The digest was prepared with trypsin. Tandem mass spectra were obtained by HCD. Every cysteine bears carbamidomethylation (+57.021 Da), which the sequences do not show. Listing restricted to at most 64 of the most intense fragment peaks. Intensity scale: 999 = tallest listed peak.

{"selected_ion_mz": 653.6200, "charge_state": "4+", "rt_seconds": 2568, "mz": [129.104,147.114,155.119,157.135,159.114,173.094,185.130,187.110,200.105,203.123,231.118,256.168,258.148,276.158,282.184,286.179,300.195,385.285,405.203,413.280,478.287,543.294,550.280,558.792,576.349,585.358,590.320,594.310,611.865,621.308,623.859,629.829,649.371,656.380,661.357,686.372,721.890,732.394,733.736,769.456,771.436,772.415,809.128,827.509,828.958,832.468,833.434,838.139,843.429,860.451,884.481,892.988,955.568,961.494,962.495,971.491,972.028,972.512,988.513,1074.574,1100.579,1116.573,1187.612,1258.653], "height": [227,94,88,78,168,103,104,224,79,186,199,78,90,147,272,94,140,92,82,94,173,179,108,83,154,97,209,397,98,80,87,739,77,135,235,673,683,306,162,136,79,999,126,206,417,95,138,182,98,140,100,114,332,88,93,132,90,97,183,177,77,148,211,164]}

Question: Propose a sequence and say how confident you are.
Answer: VSLIKQSAQLTALAAQQQAAGKEEK
Reliability: 0.99

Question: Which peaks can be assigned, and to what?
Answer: 772.415 -> y15(2+), 629.829 -> y12(2+), 721.890 -> y14(2+), 686.372 -> y13(2+), 828.958 -> y16(2+), 594.310 -> y11(2+), 955.568 -> b9, 732.394 -> y7, 282.184 -> b3-18, 661.357 -> y6, 129.104 -> y1-18, 187.110 -> b2, 1187.612 -> y11, 590.320 -> y5, 827.509 -> b8, 988.513 -> y9, 838.139 -> y24(3+), 478.287 -> b9(2+), 159.114 -> a2, 1258.653 -> y12, 733.736 -> y21(3+), 576.349 -> b11-18(2+), 1116.573 -> y10, 276.158 -> y2, 300.195 -> b3, 860.451 -> y8, 971.491 -> y9-17, 809.128 -> y23(3+), 892.988 -> y17(2+), 550.280 -> y10-17(2+), 185.130 -> internal-AL, 173.094 -> internal-TA, 884.481 -> y17-17(2+), 843.429 -> y8-17, 611.865 -> b12-18(2+), 585.358 -> b11(2+), 413.280 -> b4, 286.179 -> internal-LTA, 147.114 -> y1, 385.285 -> a4, 258.148 -> y2-18, 972.028 -> y19(2+), 558.792 -> y10(2+), 405.203 -> y3, 200.105 -> internal-AQ, 771.436 -> y22(3+), 157.135 -> internal-AL-28, 256.168 -> internal-ALA, 649.371 -> precursor-17(4+)

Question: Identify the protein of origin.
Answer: Synapse-associated protein 1 (SYAP1, Q96A49), residues 206 to 230.

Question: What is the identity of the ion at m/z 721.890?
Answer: Assignment for m/z 721.890: y14(2+), i.e. the last 14 residues (ALAAQQQAAGKEEK), charge 2+.

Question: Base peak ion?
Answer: At m/z 772.415 the ion is y15(2+), which denotes the last 15 residues (TALAAQQQAAGKEEK), charge 2+.